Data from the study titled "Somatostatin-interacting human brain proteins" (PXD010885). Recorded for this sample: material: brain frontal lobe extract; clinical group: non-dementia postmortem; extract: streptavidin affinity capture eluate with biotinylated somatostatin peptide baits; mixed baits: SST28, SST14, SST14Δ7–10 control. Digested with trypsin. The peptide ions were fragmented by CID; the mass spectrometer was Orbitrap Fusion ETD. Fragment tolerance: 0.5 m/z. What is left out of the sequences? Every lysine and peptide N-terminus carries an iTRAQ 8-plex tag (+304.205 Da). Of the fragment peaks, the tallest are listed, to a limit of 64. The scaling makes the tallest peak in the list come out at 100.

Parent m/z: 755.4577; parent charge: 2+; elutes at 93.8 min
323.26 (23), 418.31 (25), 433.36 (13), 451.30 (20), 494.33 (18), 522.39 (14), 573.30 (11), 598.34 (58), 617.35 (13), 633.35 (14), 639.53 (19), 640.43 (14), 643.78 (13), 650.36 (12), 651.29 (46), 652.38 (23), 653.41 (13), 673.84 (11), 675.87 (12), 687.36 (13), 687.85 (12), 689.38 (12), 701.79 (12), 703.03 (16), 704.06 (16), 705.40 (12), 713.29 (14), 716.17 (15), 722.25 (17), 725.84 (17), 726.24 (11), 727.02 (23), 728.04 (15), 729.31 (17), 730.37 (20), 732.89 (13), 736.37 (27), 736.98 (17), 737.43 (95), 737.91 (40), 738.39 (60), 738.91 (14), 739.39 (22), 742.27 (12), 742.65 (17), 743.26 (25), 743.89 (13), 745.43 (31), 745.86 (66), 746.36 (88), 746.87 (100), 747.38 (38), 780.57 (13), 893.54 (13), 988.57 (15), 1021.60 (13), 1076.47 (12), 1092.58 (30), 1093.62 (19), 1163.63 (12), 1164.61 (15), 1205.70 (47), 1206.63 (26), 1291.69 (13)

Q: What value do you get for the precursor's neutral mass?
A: Take the m/z, subtract 1.00728, multiply what remains by 2, and you get 1508.901 Da.

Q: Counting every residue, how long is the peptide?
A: The peptide has 8 residues.

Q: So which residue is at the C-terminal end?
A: K, that is, lysine.

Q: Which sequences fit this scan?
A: LAQLEEAK
Certainty: 99%

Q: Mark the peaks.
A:
ion	m/z
b1	418.31
y1-H2O	433.36
y1	451.30
y2	522.39
b3	617.35
y3-H2O	633.35
y3	651.29
y3 M+1	652.38
b4	730.37
precursor-H2O 2+	746.87
y4	780.57
y5	893.54
b6	988.57
y6	1021.60
y7	1092.58
y7 M+1	1093.62

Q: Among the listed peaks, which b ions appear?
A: b1, b3, b4 and b6.

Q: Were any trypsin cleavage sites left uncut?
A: None.